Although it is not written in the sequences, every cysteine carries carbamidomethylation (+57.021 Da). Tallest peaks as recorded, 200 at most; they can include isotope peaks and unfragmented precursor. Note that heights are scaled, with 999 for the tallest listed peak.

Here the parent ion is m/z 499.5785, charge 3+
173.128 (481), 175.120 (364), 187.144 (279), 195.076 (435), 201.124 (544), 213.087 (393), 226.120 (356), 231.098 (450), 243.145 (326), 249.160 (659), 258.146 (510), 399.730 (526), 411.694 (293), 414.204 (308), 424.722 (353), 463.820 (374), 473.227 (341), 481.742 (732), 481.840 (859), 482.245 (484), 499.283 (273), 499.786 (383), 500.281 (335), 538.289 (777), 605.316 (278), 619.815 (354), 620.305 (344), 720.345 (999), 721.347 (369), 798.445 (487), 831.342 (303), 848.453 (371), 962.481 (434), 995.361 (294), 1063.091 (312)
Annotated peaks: y5 at 605.32, y6 at 720.35, y7 at 848.45, y7^2 at 424.72, y8 at 962.48, y8^2 at 481.74, y9^2 at 538.29, y10^2 at 619.82, y2-H2O at 258.15, y8-NH3^2 at 473.23, a2 at 231.10, internal NK at 243.15, y8^2 13C at 482.25, y6 13C at 721.35
First choice: EEYINKDDTLEK
Est. probability: 99%
PTMs: none
Error: +6.3 ppm
Cleavages seen: 6 of 11
Stretches of unproven order: D8-K12

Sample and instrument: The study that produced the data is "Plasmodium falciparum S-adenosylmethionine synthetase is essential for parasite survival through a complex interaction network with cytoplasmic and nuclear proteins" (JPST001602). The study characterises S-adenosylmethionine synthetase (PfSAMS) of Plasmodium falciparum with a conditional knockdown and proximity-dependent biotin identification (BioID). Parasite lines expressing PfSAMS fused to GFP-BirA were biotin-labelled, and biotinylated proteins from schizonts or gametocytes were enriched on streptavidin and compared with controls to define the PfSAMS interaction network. The protease here was trypsin. Fragmentation technique: HCD.